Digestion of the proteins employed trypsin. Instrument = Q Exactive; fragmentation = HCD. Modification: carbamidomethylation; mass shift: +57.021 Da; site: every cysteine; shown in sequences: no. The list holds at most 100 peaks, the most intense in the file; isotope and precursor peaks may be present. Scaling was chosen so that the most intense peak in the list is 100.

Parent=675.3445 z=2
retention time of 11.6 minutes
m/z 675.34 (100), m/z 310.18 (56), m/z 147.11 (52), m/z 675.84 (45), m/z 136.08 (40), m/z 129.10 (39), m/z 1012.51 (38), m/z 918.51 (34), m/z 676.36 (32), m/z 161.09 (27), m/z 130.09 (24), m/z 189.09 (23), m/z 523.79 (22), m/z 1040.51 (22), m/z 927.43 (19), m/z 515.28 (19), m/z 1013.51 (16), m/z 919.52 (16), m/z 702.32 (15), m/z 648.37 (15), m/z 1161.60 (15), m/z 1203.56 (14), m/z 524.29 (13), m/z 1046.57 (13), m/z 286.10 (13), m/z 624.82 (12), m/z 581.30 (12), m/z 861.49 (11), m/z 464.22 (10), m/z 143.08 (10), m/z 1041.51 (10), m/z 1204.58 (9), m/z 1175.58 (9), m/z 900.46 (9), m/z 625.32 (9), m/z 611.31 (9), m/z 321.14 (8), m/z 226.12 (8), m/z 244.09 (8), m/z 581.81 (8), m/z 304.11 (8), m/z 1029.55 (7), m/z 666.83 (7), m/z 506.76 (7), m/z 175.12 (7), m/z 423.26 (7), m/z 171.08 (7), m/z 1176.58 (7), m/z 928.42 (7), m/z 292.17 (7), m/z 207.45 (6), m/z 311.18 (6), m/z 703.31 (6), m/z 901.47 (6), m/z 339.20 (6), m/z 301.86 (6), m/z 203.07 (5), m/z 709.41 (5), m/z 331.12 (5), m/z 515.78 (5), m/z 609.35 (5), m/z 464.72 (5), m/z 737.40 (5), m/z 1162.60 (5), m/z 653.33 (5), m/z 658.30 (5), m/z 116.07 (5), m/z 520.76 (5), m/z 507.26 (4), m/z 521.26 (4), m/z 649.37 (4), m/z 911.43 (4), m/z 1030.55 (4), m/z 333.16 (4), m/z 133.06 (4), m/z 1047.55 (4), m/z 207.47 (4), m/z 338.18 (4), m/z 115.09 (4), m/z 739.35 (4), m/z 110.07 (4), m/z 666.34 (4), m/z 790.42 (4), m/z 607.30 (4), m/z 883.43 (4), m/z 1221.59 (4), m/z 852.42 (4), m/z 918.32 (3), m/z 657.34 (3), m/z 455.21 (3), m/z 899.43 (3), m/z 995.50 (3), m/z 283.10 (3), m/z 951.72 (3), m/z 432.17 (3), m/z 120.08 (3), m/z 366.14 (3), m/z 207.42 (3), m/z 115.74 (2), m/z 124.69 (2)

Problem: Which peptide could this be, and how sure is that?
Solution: TSDQGGRPQIYK
P(correct): 0.99

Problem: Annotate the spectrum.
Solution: 129.10 (y1-H2O) | 130.09 (y1-NH3) | 136.08 (Y immonium) | 147.11 (y1) | 161.09 (a2) | 171.08 (b2-H2O) | 189.09 (b2) | 203.07 (SD internal) | 226.12 (PQ internal) | 244.09 (DQ internal) | 286.10 (b3-H2O) | 292.17 (y2-H2O) | 304.11 (b3) | 310.18 (y2) | 311.18 (GRP internal) | 331.12 (SDQ internal) | 339.20 (PQI internal) | 423.26 (y3) | 432.17 (b4) | 455.21 (b9-H2O++) | 464.22 (b9++) | 464.72 (b9++ isotope) | 515.28 (y9-NH3++) | 515.78 (y9-NH3++ isotope) | 520.76 (b10++) | 523.79 (y9++) | 524.29 (y9++ isotope) | 581.30 (y10++) | 624.82 (y11++) | 625.32 (y11++ isotope) | 648.37 (y5) | 649.37 (y5 isotope) | 666.34 (precursor-H2O++) | 666.83 (precursor-NH3++) | 675.34 (precursor++) | 675.84 (precursor++ isotope) | 702.32 (b7) | 861.49 (y7) | 899.43 (a9) | 901.47 (y8-NH3) | 918.51 (y8) | 919.52 (y8 isotope) | 927.43 (b9) | 928.42 (b9 isotope) | 1012.51 (a10) | 1013.51 (a10 isotope) | 1029.55 (y9-NH3) | 1030.55 (y9-NH3 isotope) | 1040.51 (b10) | 1041.51 (b10 isotope) | 1046.57 (y9) | 1161.60 (y10) | 1162.60 (y10 isotope) | 1175.58 (a11) | 1176.58 (a11 isotope) | 1203.56 (b11)

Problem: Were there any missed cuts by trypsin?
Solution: No.

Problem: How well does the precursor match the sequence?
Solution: Since the calculated m/z is 675.3440, the error works out to +0.7 ppm.

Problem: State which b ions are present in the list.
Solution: b2, b3, b4, b7, b9, b10 and b11.